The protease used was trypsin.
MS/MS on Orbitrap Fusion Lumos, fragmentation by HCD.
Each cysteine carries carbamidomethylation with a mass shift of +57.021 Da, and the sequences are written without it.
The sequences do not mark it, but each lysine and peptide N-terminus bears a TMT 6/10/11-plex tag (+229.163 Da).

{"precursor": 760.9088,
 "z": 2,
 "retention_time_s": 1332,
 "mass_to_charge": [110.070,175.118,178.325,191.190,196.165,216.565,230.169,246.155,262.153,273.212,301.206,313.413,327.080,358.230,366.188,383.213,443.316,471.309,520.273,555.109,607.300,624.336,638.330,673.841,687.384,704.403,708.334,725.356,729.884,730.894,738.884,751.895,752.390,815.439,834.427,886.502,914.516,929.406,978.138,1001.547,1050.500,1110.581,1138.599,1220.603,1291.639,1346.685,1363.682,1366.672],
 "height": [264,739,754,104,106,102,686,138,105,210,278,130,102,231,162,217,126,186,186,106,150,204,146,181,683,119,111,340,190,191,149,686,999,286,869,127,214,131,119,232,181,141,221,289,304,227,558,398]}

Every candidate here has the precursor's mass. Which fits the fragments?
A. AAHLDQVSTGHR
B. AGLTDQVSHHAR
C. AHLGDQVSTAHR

B fits best.

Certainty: 99%
Peaks accounted for: y1 175.118; y2 246.155; y3 383.213; y4 520.273; y5 607.300; y7 834.427; y9 1050.500; y11 1220.603; b1 301.206; b2 358.230; b3 471.309; b5 687.384; b6 815.439; b7 914.516; b8 1001.547; b9 1138.599; b10^2 638.330; b11 1346.685; b11^2 673.841; y3-17 366.188; a1 273.212; a3 443.316; precursor-18^2 751.895; precursor-17^2 752.390; H immonium 110.070; whole tag 230.169